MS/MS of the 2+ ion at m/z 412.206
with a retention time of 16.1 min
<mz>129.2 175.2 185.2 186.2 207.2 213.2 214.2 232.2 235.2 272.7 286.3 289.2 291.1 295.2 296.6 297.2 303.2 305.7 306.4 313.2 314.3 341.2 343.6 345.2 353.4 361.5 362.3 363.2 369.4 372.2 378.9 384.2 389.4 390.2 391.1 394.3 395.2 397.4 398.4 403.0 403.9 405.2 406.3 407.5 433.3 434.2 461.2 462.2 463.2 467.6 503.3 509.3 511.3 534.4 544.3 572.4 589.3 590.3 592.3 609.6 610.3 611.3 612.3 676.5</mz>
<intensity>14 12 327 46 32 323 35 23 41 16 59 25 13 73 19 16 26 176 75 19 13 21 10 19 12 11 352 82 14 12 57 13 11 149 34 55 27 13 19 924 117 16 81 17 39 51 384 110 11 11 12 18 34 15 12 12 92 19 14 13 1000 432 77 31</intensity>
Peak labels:
| m/z | ion |
|---|---|
| 207.2 | a2 |
| 232.2 | y2 |
| 235.2 | b2 |
| 295.2 | y6^2+ |
| 303.2 | y3 |
| 363.2 | b3 |
| 390.2 | y4 |
| 391.1 | y4 isotope |
| 403.0 | p-18^2+ |
| 406.3 | a4 |
| 434.2 | b4 |
| 461.2 | y5 |
| 462.2 | y5 isotope |
| 589.3 | y6 |
| 590.3 | y6 isotope |
| 676.5 | y7 |
Match: FSQASAGR, very strong, 99%
Modifications: none; Calculated mass: 822.3984 Da; Share of listed intensity explained: 37%; Source protein: Ribosomal protein S6 kinase delta-1 (Rps6kc1, Q8BLK9); Species: Mus musculus

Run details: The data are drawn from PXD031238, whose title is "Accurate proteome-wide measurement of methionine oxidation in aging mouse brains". The sample analysed here came from Mus musculus. Conditions of this sample: strain: C57BL/6; material: brain cortex. Proteolysis: trypsin. Acquired on Orbitrap Fusion Lumos with CID. Fragment tolerance: 0.5 m/z.